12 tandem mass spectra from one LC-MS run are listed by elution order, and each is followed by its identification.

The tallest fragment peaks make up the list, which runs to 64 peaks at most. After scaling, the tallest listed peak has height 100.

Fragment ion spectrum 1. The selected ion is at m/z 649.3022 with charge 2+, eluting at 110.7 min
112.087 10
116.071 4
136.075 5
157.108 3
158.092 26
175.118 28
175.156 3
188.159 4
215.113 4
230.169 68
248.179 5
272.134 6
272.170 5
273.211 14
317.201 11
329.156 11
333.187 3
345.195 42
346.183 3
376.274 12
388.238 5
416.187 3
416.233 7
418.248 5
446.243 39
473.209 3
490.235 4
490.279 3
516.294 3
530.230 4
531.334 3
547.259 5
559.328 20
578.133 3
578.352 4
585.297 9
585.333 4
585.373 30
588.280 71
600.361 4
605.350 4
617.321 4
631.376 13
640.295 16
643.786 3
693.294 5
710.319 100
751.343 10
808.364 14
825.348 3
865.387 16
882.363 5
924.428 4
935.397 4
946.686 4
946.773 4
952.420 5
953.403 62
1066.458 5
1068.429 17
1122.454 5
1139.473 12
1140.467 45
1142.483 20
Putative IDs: {"(tmt)-DAGDYGGSGGGR": "99%"}
Share of listed intensity explained: 65%
Labelled peaks:
* 175.118 = y1
* 346.183 = y4
* 490.235 = y6
* 547.259 = y7
* 710.319 = y8
* 825.348 = y9
* 882.363 = y10
* 953.403 = y11
* 345.195 = b1
* 416.233 = b2
* 588.280 = b4
* 751.343 = b5
* 808.364 = b6
* 865.387 = b7
* 952.420 = b8
* 1066.458 = b10
* 157.108 = y1-H2O
* 158.092 = y1-NH3
* 215.113 = y2-NH3
* 272.134 = y3-NH3
* 329.156 = y4-NH3
* 416.187 = y5-NH3
* 473.209 = y6-NH3
* 530.230 = y7-NH3
* 693.294 = y8-NH3
* 935.397 = y11-H2O
* 317.201 = a1
* 388.238 = a2
* 924.428 = a8
* 640.295 = parent-H2O++
* 112.087 = Imm-R-NH3
* 136.075 = Imm-Y
* 230.169 = intact tag

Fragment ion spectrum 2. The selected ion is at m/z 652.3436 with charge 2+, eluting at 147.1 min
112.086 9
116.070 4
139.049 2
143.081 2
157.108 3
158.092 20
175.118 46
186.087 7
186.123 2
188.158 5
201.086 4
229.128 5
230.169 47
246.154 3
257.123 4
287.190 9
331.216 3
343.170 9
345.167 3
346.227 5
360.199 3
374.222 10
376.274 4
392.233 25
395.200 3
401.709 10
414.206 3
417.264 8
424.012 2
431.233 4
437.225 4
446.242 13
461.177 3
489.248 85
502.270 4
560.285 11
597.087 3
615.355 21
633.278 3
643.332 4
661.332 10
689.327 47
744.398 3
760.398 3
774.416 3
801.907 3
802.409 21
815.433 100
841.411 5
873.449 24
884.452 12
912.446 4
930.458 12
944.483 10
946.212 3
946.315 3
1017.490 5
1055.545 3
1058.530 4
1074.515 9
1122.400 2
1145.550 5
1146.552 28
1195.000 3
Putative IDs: {"(tmt)-GSDAELAANAR": "99%"}
Share of listed intensity explained: 76%
Labelled peaks:
* 175.118 = y1
* 246.154 = y2
* 360.199 = y3
* 431.233 = y4
* 502.270 = y5
* 615.355 = y6
* 744.398 = y7
* 815.433 = y8
* 930.458 = y9
* 1017.490 = y10
* 287.190 = b1
* 374.222 = b2
* 489.248 = b3
* 560.285 = b4
* 689.327 = b5
* 802.409 = b6
* 873.449 = b7
* 944.483 = b8
* 1058.530 = b9
* 157.108 = y1-H2O
* 158.092 = y1-NH3
* 229.128 = y2-NH3
* 343.170 = y3-NH3
* 414.206 = y4-NH3
* 912.446 = y9-H2O
* 346.227 = a2
* 661.332 = a5
* 774.416 = a6
* 643.332 = parent-H2O++
* 143.081 = internal AA
* 186.087 = internal AN
* 201.086 = internal AE
* 257.123 = internal AAN
* 112.086 = Imm-R-NH3
* 230.169 = intact tag

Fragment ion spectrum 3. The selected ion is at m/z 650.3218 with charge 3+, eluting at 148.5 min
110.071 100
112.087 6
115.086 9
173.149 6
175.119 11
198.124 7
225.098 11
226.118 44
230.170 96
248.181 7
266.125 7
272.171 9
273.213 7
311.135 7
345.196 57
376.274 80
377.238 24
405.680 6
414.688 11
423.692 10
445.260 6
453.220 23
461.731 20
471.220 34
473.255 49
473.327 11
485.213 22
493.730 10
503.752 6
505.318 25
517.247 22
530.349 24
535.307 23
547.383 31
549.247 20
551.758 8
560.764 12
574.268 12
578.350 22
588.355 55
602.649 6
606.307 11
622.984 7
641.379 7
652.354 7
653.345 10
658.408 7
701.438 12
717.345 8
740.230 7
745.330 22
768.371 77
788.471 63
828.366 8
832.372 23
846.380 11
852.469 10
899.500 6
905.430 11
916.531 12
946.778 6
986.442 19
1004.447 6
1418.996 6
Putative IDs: {"(tmt)-DQPM(ox)DHQSLM(ox)EK(tmt)": "99%"}
Share of listed intensity explained: 57%
Labelled peaks:
* 376.274 = y1
* 505.318 = y2
* 652.354 = y3
* 852.469 = y5
* 345.196 = b1
* 473.255 = b2
* 717.345 = b4
* 832.372 = b5
* 485.213 = b6++
* 549.247 = b7++
* 588.355 = y3-CH4SO
* 701.438 = y4-CH4SO
* 788.471 = y5-CH4SO
* 916.531 = y6-CH4SO
* 653.345 = b4-CH4SO
* 768.371 = b5-CH4SO
* 905.430 = b6-CH4SO
* 445.260 = a2
* 110.071 = Imm-H
* 230.170 = intact tag

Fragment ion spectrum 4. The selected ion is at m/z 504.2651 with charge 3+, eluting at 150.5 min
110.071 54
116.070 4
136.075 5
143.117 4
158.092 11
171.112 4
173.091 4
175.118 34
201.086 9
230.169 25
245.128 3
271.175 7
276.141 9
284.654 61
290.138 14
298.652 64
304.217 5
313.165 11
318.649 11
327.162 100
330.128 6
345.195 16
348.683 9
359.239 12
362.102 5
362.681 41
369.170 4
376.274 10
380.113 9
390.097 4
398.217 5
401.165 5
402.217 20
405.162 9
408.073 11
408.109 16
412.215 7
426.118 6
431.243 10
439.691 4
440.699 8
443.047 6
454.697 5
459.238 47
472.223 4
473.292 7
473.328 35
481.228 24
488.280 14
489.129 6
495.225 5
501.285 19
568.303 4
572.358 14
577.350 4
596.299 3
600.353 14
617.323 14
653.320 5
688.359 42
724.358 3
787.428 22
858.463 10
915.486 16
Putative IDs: {"(tmt)-DNHGAVAEEALR": "99%"}
Share of listed intensity explained: 63%
Labelled peaks:
* 175.118 = y1
* 359.239 = y3
* 488.280 = y4
* 617.323 = y5
* 688.359 = y6
* 787.428 = y7
* 858.463 = y8
* 915.486 = y9
* 345.195 = b1
* 459.238 = b2
* 596.299 = b3
* 298.652 = b3++
* 653.320 = b4
* 327.162 = b4++
* 724.358 = b5
* 362.681 = b5++
* 412.215 = b6++
* 158.092 = y1-NH3
* 271.175 = y2-NH3
* 290.138 = b3-NH3++
* 318.649 = b4-NH3++
* 431.243 = a2
* 568.303 = a3
* 143.117 = internal AV-CO
* 171.112 = internal AV
* 173.091 = internal AE-CO
* 201.086 = internal AE
* 330.128 = internal AEE
* 401.165 = internal AEEA
* 110.071 = Imm-H
* 230.169 = intact tag

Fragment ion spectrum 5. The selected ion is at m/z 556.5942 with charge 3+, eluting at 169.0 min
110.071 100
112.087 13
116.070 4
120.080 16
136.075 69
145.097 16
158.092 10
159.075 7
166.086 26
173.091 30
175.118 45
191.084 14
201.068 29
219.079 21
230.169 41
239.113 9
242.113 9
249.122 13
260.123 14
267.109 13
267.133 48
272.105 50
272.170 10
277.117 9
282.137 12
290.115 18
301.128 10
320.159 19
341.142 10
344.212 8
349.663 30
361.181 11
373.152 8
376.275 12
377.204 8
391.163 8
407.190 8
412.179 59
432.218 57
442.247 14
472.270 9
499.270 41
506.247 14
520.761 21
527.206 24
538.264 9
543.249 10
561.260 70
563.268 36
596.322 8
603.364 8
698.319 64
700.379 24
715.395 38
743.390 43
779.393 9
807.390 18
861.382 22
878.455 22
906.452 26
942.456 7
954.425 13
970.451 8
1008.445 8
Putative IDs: {"(tmt)-M(ox)EGPFYHEAGER": "99%"}
Share of listed intensity explained: 57%
Labelled peaks:
* 175.118 = y1
* 361.181 = y3
* 432.218 = y4
* 561.260 = y5
* 698.319 = y6
* 349.663 = y6++
* 861.382 = y7
* 1008.445 = y8
* 377.204 = b1
* 506.247 = b2
* 563.268 = b3
* 807.390 = b5
* 970.451 = b6
* 158.092 = y1-NH3
* 543.249 = y5-H2O
* 442.247 = b2-CH4SO
* 499.270 = b3-CH4SO
* 596.322 = b4-CH4SO
* 743.390 = b5-CH4SO
* 906.452 = b6-CH4SO
* 779.393 = a5
* 942.456 = a6
* 239.113 = internal HE-CO
* 267.109 = internal HE
* 301.128 = internal YH
* 110.071 = Imm-H
* 112.087 = Imm-R-NH3
* 120.080 = Imm-F
* 136.075 = Imm-Y
* 230.169 = intact tag

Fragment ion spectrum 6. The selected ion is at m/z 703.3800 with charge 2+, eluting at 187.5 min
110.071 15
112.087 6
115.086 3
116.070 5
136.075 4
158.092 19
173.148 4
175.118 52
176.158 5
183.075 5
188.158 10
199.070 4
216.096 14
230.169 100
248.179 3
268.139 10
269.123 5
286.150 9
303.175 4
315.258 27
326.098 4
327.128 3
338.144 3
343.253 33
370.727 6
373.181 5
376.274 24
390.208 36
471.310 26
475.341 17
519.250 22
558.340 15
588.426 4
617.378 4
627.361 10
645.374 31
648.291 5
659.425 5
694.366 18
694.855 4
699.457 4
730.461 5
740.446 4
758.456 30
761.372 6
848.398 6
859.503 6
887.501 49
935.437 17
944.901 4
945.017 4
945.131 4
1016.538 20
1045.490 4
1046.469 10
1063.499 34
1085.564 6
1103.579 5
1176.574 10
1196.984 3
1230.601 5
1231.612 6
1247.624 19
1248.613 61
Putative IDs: {"(tmt)-LQSSLEESQR": "99%"}
Share of listed intensity explained: 71%
Labelled peaks:
* 175.118 = y1
* 303.175 = y2
* 390.208 = y3
* 519.250 = y4
* 648.291 = y5
* 761.372 = y6
* 848.398 = y7
* 935.437 = y8
* 1063.499 = y9
* 343.253 = b1
* 471.310 = b2
* 558.340 = b3
* 645.374 = b4
* 758.456 = b5
* 887.501 = b6
* 1016.538 = b7
* 1103.579 = b8
* 158.092 = y1-NH3
* 286.150 = y2-NH3
* 373.181 = y3-NH3
* 1045.490 = y9-H2O
* 1046.469 = y9-NH3
* 627.361 = b4-H2O
* 740.446 = b5-H2O
* 1085.564 = b8-H2O
* 315.258 = a1
* 617.378 = a4
* 730.461 = a5
* 859.503 = a6
* 694.366 = parent-H2O++
* 694.855 = parent-NH3++
* 216.096 = internal QS
* 112.087 = Imm-R-NH3
* 230.169 = intact tag

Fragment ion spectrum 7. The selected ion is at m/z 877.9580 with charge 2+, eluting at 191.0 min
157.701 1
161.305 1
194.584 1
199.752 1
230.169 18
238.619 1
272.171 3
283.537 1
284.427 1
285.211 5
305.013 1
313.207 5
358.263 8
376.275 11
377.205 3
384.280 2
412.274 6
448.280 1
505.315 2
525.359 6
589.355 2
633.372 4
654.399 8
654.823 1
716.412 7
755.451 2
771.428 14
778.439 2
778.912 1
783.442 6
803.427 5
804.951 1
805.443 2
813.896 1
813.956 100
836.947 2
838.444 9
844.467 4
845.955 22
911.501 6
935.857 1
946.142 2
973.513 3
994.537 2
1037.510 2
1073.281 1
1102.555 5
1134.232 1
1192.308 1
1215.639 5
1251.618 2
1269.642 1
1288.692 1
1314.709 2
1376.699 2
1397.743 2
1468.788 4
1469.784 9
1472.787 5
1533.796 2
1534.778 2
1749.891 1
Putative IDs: {"(tmt)-M(ox)VLEEQM(ox)QEK(tmt)": "90%"}
Share of listed intensity explained: 39%
Labelled peaks:
* 376.275 = y1
* 505.315 = y2
* 633.372 = y3
* 1037.510 = y6
* 377.205 = b1
* 589.355 = b3
* 358.263 = y1-H2O
* 716.412 = y4-CH4SO
* 844.467 = y5-CH4SO
* 973.513 = y6-CH4SO
* 1102.555 = y7-CH4SO
* 1215.639 = y8-CH4SO
* 1314.709 = y9-CH4SO
* 412.274 = b2-CH4SO
* 525.359 = b3-CH4SO
* 654.399 = b4-CH4SO
* 783.442 = b5-CH4SO
* 911.501 = b6-CH4SO
* 448.280 = a2
* 845.955 = parent-CH4SO++
* 230.169 = intact tag

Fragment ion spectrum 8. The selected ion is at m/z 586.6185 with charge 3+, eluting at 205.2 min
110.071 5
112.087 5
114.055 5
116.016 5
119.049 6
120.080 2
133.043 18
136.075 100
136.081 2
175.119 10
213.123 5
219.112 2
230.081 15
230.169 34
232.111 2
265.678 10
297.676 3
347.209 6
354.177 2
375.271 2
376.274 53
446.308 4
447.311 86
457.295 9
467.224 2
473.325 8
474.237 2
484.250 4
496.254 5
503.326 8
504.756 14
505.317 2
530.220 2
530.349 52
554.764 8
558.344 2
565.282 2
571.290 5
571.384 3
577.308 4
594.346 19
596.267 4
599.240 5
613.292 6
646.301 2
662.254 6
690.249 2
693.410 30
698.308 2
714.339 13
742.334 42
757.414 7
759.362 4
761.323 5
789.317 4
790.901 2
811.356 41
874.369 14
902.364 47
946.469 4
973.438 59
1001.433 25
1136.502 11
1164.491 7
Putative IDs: {"(ac)-AVDREEC(cam)VYM(ox)AK(tmt)": "99%"}
Share of listed intensity explained: 76%
Labelled peaks:
* 376.274 = y1
* 447.311 = y2
* 594.346 = y3
* 297.676 = y3++
* 757.414 = y4
* 114.055 = b1
* 213.123 = b2
* 484.250 = b4
* 613.292 = b5
* 742.334 = b6
* 902.364 = b7
* 1001.433 = b8
* 1164.491 = b9
* 530.349 = y3-CH4SO
* 265.678 = y3-CH4SO++
* 693.410 = y4-CH4SO
* 467.224 = b4-NH3
* 596.267 = b5-NH3
* 714.339 = a6
* 874.369 = a7
* 973.438 = a8
* 1136.502 = a9
* 565.282 = parent-CH4SO+++
* 530.220 = internal DREE
* 112.087 = Imm-R-NH3
* 133.043 = Imm-C(cam)
* 136.075 = Imm-Y
* 230.169 = intact tag

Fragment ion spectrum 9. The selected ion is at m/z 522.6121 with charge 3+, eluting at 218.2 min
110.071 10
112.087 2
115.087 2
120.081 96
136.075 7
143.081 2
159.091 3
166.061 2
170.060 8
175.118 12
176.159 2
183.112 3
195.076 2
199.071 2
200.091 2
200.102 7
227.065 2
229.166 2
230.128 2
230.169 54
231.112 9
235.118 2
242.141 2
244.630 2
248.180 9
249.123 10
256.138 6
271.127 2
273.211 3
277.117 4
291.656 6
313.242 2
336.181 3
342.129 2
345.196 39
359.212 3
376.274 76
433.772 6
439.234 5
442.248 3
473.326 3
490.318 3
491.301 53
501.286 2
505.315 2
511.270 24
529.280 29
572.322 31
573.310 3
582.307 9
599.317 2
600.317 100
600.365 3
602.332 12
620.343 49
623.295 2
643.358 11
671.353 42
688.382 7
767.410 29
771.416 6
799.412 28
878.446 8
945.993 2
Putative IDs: {"(tmt)-DPSAAQFEDK(tmt)": "99%"}
Share of listed intensity explained: 83%
Labelled peaks:
* 376.274 = y1
* 491.301 = y2
* 620.343 = y3
* 767.410 = y4
* 345.196 = b1
* 442.248 = b2
* 529.280 = b3
* 600.317 = b4
* 671.353 = b5
* 799.412 = b6
* 602.332 = y3-H2O
* 878.446 = y5-NH3
* 439.234 = y5-H2O++
* 511.270 = b3-H2O
* 582.307 = b4-H2O
* 501.286 = a3
* 572.322 = a4
* 643.358 = a5
* 771.416 = a6
* 115.087 = internal AA-CO
* 143.081 = internal AA
* 200.102 = internal AQ
* 249.123 = internal FE-CO
* 277.117 = internal FE
* 120.081 = Imm-F
* 230.169 = intact tag

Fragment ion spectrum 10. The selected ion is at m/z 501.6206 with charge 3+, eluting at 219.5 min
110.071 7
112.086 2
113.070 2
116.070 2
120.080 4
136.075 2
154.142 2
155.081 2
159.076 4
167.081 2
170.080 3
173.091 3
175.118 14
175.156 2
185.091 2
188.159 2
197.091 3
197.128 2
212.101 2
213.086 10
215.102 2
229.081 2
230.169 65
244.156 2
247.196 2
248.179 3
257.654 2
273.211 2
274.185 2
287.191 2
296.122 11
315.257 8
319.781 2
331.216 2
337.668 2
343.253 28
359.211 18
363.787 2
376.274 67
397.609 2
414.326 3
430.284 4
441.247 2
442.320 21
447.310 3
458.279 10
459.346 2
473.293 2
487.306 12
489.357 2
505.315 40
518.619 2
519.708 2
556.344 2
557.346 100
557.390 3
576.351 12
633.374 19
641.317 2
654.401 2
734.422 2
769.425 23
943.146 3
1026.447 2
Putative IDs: {"(tmt)-LVDPDTGAEK(tmt)": "99%"}
Share of listed intensity explained: 74%
Labelled peaks:
* 376.274 = y1
* 505.315 = y2
* 576.351 = y3
* 633.374 = y4
* 734.422 = y5
* 343.253 = b1
* 442.320 = b2
* 557.346 = b3
* 654.401 = b4
* 769.425 = b5
* 487.306 = y2-H2O
* 244.156 = y2-H2O++
* 315.257 = a1
* 414.326 = a2
* 159.076 = internal TG
* 185.091 = internal DP-CO
* 213.086 = internal DP
* 215.102 = internal VD
* 230.169 = intact tag

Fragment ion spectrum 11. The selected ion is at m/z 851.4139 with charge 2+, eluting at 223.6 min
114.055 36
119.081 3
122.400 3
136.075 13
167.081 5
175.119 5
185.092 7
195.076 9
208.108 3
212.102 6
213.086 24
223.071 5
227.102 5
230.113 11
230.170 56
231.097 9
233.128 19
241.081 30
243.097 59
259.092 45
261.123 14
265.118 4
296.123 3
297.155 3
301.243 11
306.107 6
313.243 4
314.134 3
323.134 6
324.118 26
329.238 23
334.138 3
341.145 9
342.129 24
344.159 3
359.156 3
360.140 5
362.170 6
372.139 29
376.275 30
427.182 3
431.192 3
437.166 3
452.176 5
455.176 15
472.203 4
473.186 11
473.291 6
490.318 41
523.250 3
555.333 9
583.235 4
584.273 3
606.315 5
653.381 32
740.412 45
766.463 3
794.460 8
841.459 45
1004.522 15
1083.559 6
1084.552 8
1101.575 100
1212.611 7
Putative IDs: {"(ac)-AEETQPYTSYNK(tmt)": "99%"}
Share of listed intensity explained: 81%
Labelled peaks:
* 376.275 = y1
* 490.318 = y2
* 653.381 = y3
* 740.412 = y4
* 841.459 = y5
* 1004.522 = y6
* 1101.575 = y7
* 114.055 = b1
* 243.097 = b2
* 372.139 = b3
* 473.186 = b4
* 473.291 = y2-NH3
* 1083.559 = y7-H2O
* 1084.552 = y7-NH3
* 1212.611 = y8-NH3
* 606.315 = y8-H2O++
* 455.176 = b4-H2O
* 583.235 = b5-H2O
* 212.102 = internal TQ-H2O
* 213.086 = internal ET-H2O
* 230.113 = internal TQ
* 231.097 = internal ET
* 233.128 = internal PY-CO
* 241.081 = internal EE-H2O
* 259.092 = internal EE
* 261.123 = internal PY
* 265.118 = internal YT
* 341.145 = internal ETQ-H2O
* 342.129 = internal EET-H2O
* 344.159 = internal PYT-H2O
* 359.156 = internal ETQ
* 360.140 = internal EET
* 362.170 = internal PYT
* 136.075 = Imm-Y
* 230.170 = intact tag

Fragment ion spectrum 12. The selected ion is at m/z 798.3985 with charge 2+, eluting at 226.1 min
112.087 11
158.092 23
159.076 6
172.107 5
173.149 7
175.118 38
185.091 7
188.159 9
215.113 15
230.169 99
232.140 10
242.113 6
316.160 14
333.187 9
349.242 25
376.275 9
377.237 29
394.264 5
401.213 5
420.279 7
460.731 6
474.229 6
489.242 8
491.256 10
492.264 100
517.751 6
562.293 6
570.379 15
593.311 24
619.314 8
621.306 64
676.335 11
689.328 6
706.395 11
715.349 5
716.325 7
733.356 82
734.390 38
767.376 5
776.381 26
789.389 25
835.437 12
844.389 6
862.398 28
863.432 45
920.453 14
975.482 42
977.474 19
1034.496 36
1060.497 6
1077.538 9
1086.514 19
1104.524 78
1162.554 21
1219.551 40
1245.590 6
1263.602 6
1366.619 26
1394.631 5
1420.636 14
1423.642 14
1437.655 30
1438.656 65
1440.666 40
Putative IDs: {"(tmt)-FDELEGGGAGTTGR": "99%"}
Share of listed intensity explained: 75%
Labelled peaks:
* 175.118 = y1
* 232.140 = y2
* 333.187 = y3
* 491.256 = y5
* 562.293 = y6
* 619.314 = y7
* 676.335 = y8
* 733.356 = y9
* 862.398 = y10
* 975.482 = y11
* 1104.524 = y12
* 1219.551 = y13
* 377.237 = b1
* 492.264 = b2
* 621.306 = b3
* 734.390 = b4
* 863.432 = b5
* 920.453 = b6
* 977.474 = b7
* 1034.496 = b8
* 1162.554 = b10
* 1263.602 = b11
* 158.092 = y1-NH3
* 215.113 = y2-NH3
* 316.160 = y3-NH3
* 474.229 = y5-NH3
* 715.349 = y9-H2O
* 716.325 = y9-NH3
* 844.389 = y10-H2O
* 1086.514 = y12-H2O
* 1245.590 = b11-H2O
* 349.242 = a1
* 593.311 = a3
* 706.395 = a4
* 835.437 = a5
* 789.389 = parent-H2O++
* 159.076 = internal GT
* 112.087 = Imm-R-NH3
* 230.169 = intact tag

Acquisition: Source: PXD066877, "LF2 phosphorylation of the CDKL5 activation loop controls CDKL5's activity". Source organism: Chlamydomonas reinhardtii. Flagella proteins separated by SDS-PAGE, in-gel trypsin digestion, TMT 6-plex labelling, high-pH reversed-phase fractionation (8 fractions) or Fe-NTA phosphopeptide enrichment; nanoLC C18 on Q Exactive Plus or Orbitrap Fusion. Conditions of this sample: method: TMT 6-plex, Q Exactive Plus. Proteins were cut into peptides with trypsin. Spectra were acquired by HCD fragmentation.